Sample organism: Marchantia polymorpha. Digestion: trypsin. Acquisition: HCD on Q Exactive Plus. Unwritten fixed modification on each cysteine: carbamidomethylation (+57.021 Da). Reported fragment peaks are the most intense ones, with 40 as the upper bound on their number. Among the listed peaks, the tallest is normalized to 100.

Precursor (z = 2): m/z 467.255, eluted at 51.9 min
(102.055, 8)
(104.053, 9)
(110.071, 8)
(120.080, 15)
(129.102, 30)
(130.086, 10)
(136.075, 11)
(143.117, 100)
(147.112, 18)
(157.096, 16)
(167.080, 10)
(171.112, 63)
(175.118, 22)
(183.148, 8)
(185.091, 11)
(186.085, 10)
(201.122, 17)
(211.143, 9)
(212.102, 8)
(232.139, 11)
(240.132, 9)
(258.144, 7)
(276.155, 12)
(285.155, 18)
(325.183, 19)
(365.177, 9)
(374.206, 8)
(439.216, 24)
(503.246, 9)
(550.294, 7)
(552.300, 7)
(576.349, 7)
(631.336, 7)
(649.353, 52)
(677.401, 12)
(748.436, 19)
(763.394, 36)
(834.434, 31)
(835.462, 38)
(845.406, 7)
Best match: no reliable match
Measured neutral mass: 932.495 Da